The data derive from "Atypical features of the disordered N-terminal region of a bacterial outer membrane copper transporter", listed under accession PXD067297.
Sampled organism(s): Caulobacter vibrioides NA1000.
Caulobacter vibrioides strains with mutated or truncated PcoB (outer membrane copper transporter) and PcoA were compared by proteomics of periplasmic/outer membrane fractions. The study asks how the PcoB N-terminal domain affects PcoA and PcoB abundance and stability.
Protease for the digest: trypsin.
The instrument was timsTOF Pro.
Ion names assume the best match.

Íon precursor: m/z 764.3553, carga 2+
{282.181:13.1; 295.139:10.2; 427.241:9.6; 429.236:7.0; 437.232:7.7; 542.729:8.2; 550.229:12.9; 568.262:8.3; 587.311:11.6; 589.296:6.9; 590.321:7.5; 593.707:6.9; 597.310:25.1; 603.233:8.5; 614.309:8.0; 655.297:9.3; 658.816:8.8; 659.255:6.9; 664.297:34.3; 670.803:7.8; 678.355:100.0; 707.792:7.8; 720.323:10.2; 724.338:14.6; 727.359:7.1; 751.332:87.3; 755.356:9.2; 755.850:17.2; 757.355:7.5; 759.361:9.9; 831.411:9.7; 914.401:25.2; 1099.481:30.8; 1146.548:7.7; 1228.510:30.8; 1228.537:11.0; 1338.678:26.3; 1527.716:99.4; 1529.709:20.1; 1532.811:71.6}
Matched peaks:
282.181	b3-H2O
429.236	b4
614.309	b6
655.297	y11-H2O++
664.297	y11++
751.332	y6
755.356	parent-H2O++
755.850	parent-NH3++
759.361	b7-H2O
914.401	y7
1099.481	y9
1228.510	y10
Possible peptides:
1. VTVEGQYGEENFR | 90%
Modified residues: none; Calculated mass: 1526.7001 Da; Precursor mass error: -2.7 ppm; Matched intensity: 34%; Taxon: Caulobacter vibrioides; Termini: one end was not made by the enzyme; Order not fixed by the main ion series: V1-T2, G5-Q6, G8-R13